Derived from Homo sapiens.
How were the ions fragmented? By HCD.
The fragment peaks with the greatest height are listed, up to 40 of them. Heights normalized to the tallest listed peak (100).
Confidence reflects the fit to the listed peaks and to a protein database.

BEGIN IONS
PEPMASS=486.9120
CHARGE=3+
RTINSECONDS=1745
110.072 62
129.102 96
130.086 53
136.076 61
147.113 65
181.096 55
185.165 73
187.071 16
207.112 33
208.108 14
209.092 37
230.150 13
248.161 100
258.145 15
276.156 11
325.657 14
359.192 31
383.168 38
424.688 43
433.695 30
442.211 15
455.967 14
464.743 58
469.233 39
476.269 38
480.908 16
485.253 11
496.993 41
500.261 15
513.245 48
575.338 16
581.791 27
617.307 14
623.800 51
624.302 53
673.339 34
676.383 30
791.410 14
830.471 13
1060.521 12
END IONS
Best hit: QPAYAHDTVVETK
Confidence in the match: high, 99%
Could also be: none in contention
Modifications: none
Organism: Homo sapiens
Precursor neutral mass: 1457.714 Da
Ion assignments:
110.072  imm. H
129.102  y(1)-18
130.086  y(1)-17
136.076  imm. Y
147.113  y(1)
208.108  b(2)-18
209.092  b(2)-17
230.150  y(2)-18
248.161  y(2)
325.657  b(6)-18^2+
359.192  y(3)-18
383.168  b(7)-18^2+
433.695  b(8)-18^2+
442.211  b(4)-18
464.743  y(8)^2+
476.269  y(4)
480.908  p-18^3+
500.261  y(9)^2+
513.245  b(5)-18
575.338  y(5)
581.791  y(10)^2+
617.307  y(11)^2+
676.383  y(6)
791.410  y(7)